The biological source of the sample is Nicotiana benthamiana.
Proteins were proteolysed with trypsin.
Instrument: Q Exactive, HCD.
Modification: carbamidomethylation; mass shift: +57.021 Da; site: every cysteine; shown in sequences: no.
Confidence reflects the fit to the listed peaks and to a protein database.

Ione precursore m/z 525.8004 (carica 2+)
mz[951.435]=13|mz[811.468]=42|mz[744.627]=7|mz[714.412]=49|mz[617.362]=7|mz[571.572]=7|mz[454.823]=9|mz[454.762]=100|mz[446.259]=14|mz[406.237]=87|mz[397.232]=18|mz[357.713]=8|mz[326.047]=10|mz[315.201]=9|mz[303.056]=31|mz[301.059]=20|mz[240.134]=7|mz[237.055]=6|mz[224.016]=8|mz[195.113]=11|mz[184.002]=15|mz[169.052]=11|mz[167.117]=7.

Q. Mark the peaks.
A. y9++ at 454.76; y8++ at 406.24; y7+ at 714.41; y8+ at 811.47; y8-H2O++ at 397.23; PP internal at 195.11; y3+ at 315.20; y7++ at 357.71; PP-CO internal at 167.12; b3+ at 240.13; y6+ at 617.36

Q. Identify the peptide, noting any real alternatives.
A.
1) AAPPPSSKPAK, 0.99

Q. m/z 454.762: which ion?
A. m/z 454.762, ion y9++, the last 9 residues (PPPSSKPAK), charge 2+.

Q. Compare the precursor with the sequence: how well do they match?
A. The mass error is -0.7 ppm, as the calculated m/z is 525.8007.